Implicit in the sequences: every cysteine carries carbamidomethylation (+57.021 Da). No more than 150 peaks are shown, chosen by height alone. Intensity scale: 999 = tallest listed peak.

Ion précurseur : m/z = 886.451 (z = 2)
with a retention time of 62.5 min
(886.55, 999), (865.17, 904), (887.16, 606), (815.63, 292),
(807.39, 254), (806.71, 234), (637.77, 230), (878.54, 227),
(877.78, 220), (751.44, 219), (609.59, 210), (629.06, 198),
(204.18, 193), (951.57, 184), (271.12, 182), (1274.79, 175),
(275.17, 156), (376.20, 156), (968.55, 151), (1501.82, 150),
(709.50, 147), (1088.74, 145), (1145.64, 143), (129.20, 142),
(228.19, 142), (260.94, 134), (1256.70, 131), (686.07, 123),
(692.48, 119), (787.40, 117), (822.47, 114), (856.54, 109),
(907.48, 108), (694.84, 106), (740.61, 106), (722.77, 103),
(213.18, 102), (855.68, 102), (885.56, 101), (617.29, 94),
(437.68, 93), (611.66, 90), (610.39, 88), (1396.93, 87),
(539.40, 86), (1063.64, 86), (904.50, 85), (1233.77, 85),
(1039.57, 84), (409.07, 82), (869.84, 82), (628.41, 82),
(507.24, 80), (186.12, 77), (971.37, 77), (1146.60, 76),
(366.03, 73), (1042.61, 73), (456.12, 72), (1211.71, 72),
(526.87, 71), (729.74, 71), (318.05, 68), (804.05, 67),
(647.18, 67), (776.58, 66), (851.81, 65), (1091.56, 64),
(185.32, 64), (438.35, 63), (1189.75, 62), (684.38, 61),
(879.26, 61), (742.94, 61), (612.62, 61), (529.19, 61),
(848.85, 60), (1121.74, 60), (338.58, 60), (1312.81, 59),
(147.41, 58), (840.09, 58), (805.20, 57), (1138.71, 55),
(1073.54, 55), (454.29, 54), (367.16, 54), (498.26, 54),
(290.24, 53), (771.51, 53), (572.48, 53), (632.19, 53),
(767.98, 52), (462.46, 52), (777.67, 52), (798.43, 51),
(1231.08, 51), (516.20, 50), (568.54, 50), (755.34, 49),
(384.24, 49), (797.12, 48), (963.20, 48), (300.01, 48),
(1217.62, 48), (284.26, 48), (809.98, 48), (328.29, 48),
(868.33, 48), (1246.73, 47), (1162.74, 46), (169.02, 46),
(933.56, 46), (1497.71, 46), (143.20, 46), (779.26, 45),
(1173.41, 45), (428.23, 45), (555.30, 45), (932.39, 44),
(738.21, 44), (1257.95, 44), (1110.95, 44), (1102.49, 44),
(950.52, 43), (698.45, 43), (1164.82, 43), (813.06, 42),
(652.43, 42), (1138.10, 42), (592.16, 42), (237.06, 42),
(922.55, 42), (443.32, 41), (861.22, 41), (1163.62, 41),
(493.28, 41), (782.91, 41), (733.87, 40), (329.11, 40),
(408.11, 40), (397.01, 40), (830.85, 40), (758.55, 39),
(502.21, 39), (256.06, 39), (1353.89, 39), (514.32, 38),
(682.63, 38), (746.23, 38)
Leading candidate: (+43.01)-VQLDQGHEIVAYTAGK, leaning, 80%
Observed mass: 1770.887 Da
Annotation: b1 143.20, y2-H2O 186.12, y2 204.18, b2 271.12, y3 275.17, y4 376.20, b3 384.24, y5 539.40, b6 684.38, y13-H2O^2+ 686.07, y7-NH3 692.48, y13^2+ 694.84, y7 709.50, y14^2+ 751.44, y15^2+ 815.63, y8 822.47, precursor-H2O^2+ 877.78, b8-H2O 932.39, b8 950.52, y9 951.57, b9 1063.64, y10 1088.74, y11 1145.64, y11 isotope 1146.60, b10 1162.74, b10 isotope 1163.62, b11 1233.77, y12-NH3 1256.70, b13 1497.71, y14 1501.82

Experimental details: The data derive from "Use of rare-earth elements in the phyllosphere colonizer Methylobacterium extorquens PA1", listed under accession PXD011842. Sample: Methylorubrum extorquens PA1. Sample details: strain: PA1; material: bacterial cells. Digestion protease: trypsin. Precursors were fragmented using HCD; instrument: Orbitrap Fusion. Low-resolution MS/MS; allow 0.5 m/z on fragment masses.